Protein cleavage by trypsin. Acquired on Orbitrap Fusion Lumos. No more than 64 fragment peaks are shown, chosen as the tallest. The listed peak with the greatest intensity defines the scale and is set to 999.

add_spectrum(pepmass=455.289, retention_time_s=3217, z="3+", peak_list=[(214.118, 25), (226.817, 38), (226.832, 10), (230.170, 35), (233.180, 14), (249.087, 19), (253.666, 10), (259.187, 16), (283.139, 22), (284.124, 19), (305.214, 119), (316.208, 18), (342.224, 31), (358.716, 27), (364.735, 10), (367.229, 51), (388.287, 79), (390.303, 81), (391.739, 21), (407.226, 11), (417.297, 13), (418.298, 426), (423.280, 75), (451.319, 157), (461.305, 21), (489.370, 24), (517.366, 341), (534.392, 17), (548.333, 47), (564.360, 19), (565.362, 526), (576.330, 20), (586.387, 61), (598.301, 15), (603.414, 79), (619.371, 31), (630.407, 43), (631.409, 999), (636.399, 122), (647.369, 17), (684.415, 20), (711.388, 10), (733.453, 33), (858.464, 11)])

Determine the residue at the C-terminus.
K, that is, lysine.

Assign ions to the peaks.
214.118  internal-VN
283.139  internal-NPA
305.214  whole tag
358.716  y4-NH3++
367.229  y4++
390.303  a1
418.298  b1
451.319  y1
489.370  a2
517.366  b2
548.333  y2-NH3
565.362  y2
603.414  a3
619.371  y3-NH3
631.409  b3
636.399  y3
733.453  y4

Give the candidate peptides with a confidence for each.
[+304.2071]-LVNPANK[+304.2071], 99%